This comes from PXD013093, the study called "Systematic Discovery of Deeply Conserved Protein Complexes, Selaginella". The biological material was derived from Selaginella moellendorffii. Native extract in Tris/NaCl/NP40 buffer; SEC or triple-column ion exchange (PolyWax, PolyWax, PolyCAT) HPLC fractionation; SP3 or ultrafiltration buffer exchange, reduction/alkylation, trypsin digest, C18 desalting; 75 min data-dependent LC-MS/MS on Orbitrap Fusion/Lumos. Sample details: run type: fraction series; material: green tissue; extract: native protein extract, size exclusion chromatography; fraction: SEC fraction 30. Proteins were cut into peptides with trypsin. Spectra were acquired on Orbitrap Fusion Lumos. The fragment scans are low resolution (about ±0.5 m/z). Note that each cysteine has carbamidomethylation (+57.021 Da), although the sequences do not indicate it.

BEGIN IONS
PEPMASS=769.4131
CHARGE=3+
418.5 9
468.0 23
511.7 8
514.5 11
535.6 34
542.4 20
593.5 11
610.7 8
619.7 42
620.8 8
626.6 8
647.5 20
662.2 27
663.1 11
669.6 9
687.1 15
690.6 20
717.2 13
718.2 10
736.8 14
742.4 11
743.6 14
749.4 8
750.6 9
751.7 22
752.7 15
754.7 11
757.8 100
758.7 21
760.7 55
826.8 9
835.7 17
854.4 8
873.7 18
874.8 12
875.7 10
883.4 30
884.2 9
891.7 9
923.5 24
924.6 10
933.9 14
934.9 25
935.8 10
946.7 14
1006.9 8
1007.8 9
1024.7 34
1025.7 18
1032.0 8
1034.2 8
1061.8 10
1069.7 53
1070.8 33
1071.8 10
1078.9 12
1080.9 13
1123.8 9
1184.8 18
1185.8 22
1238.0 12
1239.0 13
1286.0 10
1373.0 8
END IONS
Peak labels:
542.4 y4
873.7 y6 +W(+31.99)I
1069.7 y8 +PV
1184.8 y9 +D
687.1 y11^2 +ST
736.8 y12^2 +V
835.7 b8
418.5 b8^2
934.9 b9 +V
468.0 b9^2
511.7 b10^2 +S
1238.0 b12 +TD
619.7 b12^2
826.8 b15^2 +PVW(+31.99)
883.4 b16^2 +I
933.9 b17^2 +T
1080.9 b19^2 +FM(+15.99)
1032.0 y18-NH3^2
535.6 y8^2 or b5-NH3
874.8 y6 13C
935.8 b9 13C
1070.8 y8 13C
Possible sequences:
#1 LNRPAVALVSTDPVW(+31.99)ITFM(+15.99)K	0.85
Mods: dioxidation on W15 and oxidation on M19 | Molecular formula: C105H168N26O30S | Intensity explained: 39% | Backbone bonds with an ion: 10 of 19